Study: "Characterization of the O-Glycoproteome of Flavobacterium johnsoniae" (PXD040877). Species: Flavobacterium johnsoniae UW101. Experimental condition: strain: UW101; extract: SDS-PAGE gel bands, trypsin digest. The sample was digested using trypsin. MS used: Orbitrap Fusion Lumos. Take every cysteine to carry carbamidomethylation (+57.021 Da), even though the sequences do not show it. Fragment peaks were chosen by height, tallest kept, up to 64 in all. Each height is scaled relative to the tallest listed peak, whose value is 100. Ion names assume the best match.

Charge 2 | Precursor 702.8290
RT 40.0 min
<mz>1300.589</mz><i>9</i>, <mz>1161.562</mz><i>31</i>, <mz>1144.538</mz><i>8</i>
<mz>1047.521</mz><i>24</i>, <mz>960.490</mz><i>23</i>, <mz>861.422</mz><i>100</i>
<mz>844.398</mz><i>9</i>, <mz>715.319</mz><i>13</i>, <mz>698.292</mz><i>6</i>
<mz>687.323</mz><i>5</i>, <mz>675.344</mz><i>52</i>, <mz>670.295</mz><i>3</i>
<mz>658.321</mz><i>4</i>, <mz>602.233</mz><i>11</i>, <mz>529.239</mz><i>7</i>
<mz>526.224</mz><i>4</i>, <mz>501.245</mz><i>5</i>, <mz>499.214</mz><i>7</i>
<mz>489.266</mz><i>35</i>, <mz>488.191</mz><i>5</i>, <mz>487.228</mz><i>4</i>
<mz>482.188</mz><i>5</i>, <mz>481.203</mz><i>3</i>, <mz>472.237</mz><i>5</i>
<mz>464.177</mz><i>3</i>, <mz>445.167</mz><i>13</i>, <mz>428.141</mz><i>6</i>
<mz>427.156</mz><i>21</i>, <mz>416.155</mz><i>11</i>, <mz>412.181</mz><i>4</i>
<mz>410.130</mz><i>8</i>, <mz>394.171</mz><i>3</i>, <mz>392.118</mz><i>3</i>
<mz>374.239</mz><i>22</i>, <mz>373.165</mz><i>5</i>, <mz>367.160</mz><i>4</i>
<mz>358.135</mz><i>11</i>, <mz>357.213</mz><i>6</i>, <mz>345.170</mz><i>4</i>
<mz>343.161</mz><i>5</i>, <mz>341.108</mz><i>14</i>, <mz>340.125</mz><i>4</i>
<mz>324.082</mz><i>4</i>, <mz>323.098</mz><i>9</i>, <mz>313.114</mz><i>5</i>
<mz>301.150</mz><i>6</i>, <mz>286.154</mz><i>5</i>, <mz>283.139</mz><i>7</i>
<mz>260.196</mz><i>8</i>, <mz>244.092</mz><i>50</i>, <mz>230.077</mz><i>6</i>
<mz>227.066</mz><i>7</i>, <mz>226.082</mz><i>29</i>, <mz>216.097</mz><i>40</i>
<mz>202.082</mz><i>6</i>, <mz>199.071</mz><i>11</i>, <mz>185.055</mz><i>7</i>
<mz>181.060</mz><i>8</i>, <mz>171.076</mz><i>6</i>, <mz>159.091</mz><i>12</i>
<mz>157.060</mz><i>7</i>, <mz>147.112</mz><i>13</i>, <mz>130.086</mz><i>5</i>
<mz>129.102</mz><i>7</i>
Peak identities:
y1: 147.112
y2: 260.196
y3: 374.239
y4: 489.266
y5: 675.344
y6: 861.422
y7: 960.490
y8: 1047.521
y9: 1161.562
b2: 244.092
b3: 358.135
b4: 445.167
y1-H2O: 129.102
y1-NH3: 130.086
y3-NH3: 357.213
y4-NH3: 472.237
y5-NH3: 658.321
y6-NH3: 844.398
y9-NH3: 1144.538
b2-H2O: 226.082
b2-NH3: 227.066
b3-H2O: 340.125
b3-NH3: 341.108
b4-H2O: 427.156
b4-NH3: 428.141
b5-H2O: 526.224
a2: 216.097
NS internal: 202.082
DN internal: 230.077
NSV-H2O internal: 283.139
VW internal: 286.154
NSV internal: 301.150
DNI internal: 343.161
WW-CO internal: 345.170
WW internal: 373.165
WDN internal: 416.155
NSVW internal: 487.228
WWD internal: 488.191
WDNI internal: 529.239
WWDN internal: 602.233
W immonium: 159.091
Proposed peptide: NENSVWWDNIK
Confidence in the match: 99%
Mods: none
Elemental formula: C63H89N17O20
Intensity explained: 82%
Cleavages seen: 9 of 10
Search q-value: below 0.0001
Protein's organism: Flavobacterium johnsoniae
Neutral mass: 1403.643 Da
Order taken from the database: N1-E2